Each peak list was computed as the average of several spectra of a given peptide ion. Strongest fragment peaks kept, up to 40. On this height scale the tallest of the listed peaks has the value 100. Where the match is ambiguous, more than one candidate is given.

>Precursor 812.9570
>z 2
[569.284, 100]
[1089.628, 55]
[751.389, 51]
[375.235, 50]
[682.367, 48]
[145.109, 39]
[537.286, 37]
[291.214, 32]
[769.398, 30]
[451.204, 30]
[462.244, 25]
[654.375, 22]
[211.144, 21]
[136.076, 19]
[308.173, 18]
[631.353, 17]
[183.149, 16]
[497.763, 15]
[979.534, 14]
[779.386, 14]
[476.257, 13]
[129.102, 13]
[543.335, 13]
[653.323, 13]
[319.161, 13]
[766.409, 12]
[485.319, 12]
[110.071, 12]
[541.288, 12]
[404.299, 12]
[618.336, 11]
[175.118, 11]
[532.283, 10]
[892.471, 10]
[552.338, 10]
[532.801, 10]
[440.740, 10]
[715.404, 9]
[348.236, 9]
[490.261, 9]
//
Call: (itraq4)-YIDPLLLYDISR
Certainty: 99%
Modifications: an iTRAQ 4-plex tag on the N-terminus
Theoretical neutral mass: 1623.8994 Da
Explained intensity: 27%
Fragment ions: 136.076: immonium Y; 145.109: whole tag; 175.118: y1; 308.173: b1; 375.235: y3; 490.261: y4; 653.323: y5; 715.404: int. PLLLYD; 766.409: y6; 1089.628: y9

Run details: The specimen is from Plasmodium falciparum. How were the ions fragmented? By HCD.